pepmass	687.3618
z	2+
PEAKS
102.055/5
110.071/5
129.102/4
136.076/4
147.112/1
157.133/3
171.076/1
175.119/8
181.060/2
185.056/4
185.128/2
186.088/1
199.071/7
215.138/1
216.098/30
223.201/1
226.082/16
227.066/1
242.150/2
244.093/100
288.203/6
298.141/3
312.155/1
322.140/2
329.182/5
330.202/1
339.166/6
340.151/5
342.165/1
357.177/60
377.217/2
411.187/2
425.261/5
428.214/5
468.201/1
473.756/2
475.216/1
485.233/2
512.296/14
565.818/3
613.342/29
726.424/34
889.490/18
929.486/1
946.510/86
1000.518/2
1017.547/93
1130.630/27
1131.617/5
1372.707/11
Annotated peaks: y1 +R at 175.119; y2 +L at 288.203; y3 +H at 425.261; y4 +S at 512.296; y5 +T at 613.342; y6 +I at 726.424; y7 +Y at 889.490; y8 +G at 946.510; y8²⁺ at 473.756; y9 +A at 1017.547; y10 +L at 1130.630; y10²⁺ at 565.818; b2 +NE at 244.093; b3 +L at 357.177; b4 +A at 428.214; b5 +G at 485.233; y8-NH3 at 929.486; y9-NH3 at 1000.518; b2-H2O at 226.082; b2-NH3 at 227.066; b3-H2O at 339.166; b3-NH3 at 340.151; b4-NH3 at 411.187; a2 at 216.098; a3 at 329.182; int(LA-CO) at 157.133; int(LA) at 185.128; int(IT) at 215.138; int(LAG) at 242.150; imm. E at 102.055; imm. H at 110.071; imm. Y at 136.076
Potential peptides:
* NELAGYITSHLR, probability 99%
Modifications: none
Molecular formula: C60H96N18O19
Explained intensity: 92%
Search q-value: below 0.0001
From protein: 30S ribosomal protein S17e (rps17e, A0A060HI72)
Protein positions: 43-54
Protein's organism: Nitrososphaera viennensis
Order taken from the database: N1-E2

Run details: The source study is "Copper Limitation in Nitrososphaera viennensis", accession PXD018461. Organism of origin: Nitrososphaera viennensis EN76. Experimental condition: strain: EN76; material: cells; treatment: copper limitation (TETA chelator); time: 13 days; extract: TRIzol protein extract. Digest: trypsin. The measurements were made on Q Exactive Plus. Processing: isotope clusters collapsed and converted to charge 1; other peaks left as measured.